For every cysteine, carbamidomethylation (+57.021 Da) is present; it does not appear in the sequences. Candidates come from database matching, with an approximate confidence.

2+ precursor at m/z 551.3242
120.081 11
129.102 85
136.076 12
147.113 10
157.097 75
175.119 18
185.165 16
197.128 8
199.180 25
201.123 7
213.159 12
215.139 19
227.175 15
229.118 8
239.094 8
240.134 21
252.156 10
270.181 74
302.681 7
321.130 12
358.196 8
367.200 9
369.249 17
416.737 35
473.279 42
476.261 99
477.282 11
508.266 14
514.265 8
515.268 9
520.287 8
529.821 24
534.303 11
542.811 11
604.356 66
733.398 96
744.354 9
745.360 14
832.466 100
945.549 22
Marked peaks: y7 832.466 | y4 476.261 | y6 733.398 | a1 129.102 | b1 157.097 | b2 270.181 | y5 604.356 | y8^2+ 473.279 | y7^2+ 416.737 | y8 945.549 | y1 175.119 | b3 369.249 | internal IV-28 185.165 | internal IV 213.159 | imm(F) 120.081 | precursor-17^2+ 542.811 | y6^2+ 367.200 | internal VE 229.118 | y6-18^2+ 358.196 | y5^2+ 302.681 | internal VE-28 201.123
Proposed sequence: (carb)-IIVEKPFGR (prob. 0.85)
Mods: carbamylation on the N-terminus
Elemental formula: C51H84N14O13
Calculated mass: 1100.6342 Da
Error: -0.3 ppm
Matched intensity: 77%
Bond coverage: 6 of 8
Protein's organism: Homo sapiens
Measured neutral mass: 1100.634 Da
Residues whose order the peaks leave open: P6-G8

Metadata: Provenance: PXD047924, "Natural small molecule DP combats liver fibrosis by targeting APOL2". Source species: Homo sapiens. Experimental condition: strain: LX-2; material: hepatic stellate cells (live-cell labeling); comparison: 20 µM DP-PT probe versus 20 µM DP-PT probe plus 100 µM DP. Enzymatic digestion was performed using trypsin. Instrument used: Q Exactive. Fragmentation used: HCD.